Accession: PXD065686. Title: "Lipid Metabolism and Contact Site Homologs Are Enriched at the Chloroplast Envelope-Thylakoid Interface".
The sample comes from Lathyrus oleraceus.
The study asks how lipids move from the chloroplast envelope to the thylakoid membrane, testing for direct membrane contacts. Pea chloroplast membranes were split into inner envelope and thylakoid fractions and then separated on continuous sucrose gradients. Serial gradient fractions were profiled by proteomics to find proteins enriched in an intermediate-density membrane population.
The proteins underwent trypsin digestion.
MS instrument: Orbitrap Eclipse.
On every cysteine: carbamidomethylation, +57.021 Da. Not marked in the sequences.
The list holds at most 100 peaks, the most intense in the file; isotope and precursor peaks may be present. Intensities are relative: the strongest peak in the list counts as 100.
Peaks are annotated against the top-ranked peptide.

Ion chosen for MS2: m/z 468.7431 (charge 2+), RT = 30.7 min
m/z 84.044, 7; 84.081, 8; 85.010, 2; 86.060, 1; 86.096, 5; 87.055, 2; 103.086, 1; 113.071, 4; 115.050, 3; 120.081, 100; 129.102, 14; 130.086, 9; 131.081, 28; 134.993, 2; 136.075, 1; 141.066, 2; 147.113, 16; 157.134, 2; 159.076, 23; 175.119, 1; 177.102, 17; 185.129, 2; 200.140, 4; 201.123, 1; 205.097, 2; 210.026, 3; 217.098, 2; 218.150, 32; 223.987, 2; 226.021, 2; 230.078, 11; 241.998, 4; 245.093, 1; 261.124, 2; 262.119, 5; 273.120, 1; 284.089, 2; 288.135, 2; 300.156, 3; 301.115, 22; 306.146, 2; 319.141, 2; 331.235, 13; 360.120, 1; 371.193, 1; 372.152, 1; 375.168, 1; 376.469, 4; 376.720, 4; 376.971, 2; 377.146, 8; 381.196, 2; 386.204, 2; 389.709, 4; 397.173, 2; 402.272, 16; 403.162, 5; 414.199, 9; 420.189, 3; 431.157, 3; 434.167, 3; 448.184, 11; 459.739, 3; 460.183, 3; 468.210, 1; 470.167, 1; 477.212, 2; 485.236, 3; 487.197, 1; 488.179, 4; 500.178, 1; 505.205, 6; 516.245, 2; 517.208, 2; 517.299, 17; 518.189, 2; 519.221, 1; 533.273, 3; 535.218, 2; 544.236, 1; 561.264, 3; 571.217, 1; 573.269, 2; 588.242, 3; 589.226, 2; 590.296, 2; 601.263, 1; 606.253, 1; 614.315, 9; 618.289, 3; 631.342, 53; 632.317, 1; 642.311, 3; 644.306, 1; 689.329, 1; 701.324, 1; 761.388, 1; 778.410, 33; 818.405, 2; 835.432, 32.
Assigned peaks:
imm(K-NH3): 84.081
imm(L/I): 86.096
imm(N): 87.055
imm(F): 120.081
y1-H2O: 129.102
y1-NH3: 130.086
a2: 131.081
b2-H2O: 141.066
y1: 147.113
internal AI-CO: 157.134
b2: 159.076
internal GF-CO: 177.102
internal AI: 185.129
y2-H2O: 200.140
y2-NH3: 201.123
internal GF: 205.097
y2: 218.150
internal ND: 230.078
internal FN: 262.119
b3-H2O: 288.135
internal DAI: 300.156
internal NDA: 301.115
b3: 306.146
internal GFN: 319.141
y3: 331.235
internal DAIA: 371.193
internal FND: 377.146
y7-NH3++: 381.196
y7++: 389.709
y4: 402.272
b4-NH3: 403.162
internal NDAI: 414.199
b4: 420.189
internal GFND: 434.167
internal FNDA: 448.184
precursor-H2O++: 459.739
b5-H2O: 517.208
y5: 517.299
b5-NH3: 518.189
b5: 535.218
b6-H2O: 588.242
b6-NH3: 589.226
b6: 606.253
y6-NH3: 614.315
y6: 631.342
b7-H2O: 701.324
y7-NH3: 761.388
y7: 778.410
y8-NH3: 818.405
y8: 835.432
Assignment: TGFNDAIAK - very high, 99%
Monoisotopic mass: 935.4712 Da
Precursor error: +0.4 ppm
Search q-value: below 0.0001
Taxon: Pisum sativum